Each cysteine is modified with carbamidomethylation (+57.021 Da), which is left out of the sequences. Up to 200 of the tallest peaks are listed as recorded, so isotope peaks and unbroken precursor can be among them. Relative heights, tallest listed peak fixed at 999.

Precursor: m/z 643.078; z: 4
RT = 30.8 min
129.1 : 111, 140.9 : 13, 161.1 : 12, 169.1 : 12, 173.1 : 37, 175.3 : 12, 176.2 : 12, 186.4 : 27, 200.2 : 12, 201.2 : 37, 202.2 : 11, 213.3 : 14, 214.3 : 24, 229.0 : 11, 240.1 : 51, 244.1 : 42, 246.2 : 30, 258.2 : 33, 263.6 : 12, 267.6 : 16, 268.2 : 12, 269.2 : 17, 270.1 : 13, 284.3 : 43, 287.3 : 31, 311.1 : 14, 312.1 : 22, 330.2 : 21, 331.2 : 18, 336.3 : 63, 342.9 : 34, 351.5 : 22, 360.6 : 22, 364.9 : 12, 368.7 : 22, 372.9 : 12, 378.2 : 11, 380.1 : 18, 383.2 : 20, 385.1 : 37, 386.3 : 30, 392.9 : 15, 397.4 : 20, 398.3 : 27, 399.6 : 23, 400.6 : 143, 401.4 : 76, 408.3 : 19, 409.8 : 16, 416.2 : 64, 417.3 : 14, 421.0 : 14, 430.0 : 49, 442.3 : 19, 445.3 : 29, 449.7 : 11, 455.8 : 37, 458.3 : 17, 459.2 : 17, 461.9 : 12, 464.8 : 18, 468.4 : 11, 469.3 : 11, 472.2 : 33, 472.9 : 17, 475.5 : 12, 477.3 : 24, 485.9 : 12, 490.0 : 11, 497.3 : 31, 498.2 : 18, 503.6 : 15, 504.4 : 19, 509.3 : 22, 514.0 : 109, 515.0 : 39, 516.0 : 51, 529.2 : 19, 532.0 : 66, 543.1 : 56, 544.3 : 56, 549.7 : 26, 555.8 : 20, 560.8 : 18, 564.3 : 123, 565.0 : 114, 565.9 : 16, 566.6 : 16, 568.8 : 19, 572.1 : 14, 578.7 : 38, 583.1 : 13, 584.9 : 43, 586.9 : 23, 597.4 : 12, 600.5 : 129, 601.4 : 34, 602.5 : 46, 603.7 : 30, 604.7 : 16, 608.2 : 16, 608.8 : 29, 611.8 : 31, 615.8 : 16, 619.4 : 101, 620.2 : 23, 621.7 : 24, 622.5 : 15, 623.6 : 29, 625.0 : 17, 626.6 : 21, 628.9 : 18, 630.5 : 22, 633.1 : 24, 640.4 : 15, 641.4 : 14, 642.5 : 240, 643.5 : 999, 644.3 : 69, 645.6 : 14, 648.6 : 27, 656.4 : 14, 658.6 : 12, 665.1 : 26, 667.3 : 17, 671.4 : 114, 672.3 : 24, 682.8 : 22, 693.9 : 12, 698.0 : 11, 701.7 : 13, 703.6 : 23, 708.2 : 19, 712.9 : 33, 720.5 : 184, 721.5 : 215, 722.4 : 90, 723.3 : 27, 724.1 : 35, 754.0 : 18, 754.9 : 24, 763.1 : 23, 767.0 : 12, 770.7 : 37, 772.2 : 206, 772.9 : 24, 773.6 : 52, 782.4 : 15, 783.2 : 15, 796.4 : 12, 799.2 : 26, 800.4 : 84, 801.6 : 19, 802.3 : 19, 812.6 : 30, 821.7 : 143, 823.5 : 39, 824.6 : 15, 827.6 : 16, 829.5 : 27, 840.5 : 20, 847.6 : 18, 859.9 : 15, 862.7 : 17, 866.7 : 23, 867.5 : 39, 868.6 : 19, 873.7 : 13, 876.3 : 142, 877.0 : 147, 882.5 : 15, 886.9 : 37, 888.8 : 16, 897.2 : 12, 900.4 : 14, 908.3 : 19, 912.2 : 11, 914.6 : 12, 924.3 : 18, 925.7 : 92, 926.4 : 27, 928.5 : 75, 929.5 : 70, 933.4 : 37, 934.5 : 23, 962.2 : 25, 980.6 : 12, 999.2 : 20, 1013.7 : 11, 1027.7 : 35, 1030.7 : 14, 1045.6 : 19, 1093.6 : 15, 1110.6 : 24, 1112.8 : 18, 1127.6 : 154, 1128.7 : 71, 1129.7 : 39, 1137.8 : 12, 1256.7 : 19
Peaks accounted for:
129.1 a1 or y1-18
244.1 y2
400.6 b8^2
445.3 y4
565.0 b11^2
600.5 b6
619.4 y6
628.9 y13^2
671.4 b7
672.3 b7+i
720.5 y7
721.5 y15^2
770.7 b15^2
772.2 y16^2
782.4 b8-18
800.4 b8
801.6 b8+i
821.7 y17^2
847.6 b17^2
876.3 b18^2
925.7 b19^2
928.5 b9
933.4 y10
934.5 y10+i
1027.7 b10
1030.7 y11
1127.6 y12
1256.7 y13
Matches: {"RLN[+0.9840]SAGAEQVTGKEPPGGVTSSNSPK": "95%"}
Elemental formula: C106H177N33O41 | Theoretical neutral mass: 2568.2780 Da | Backbone bonds with an ion: 16 of 25 | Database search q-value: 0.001 | Stretches of unproven order: R1-G6, G12-K13, N23-S24, P25-K26

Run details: Sample from Methylorubrum extorquens PA1. The sample: strain: PA1; material: bacterial cells; setting: in planta (Arabidopsis thaliana phyllosphere). The digest was prepared with trypsin. Instrument used: Orbitrap Fusion. Fragmentation used: HCD. Fragment m/z values are accurate only to about 0.5.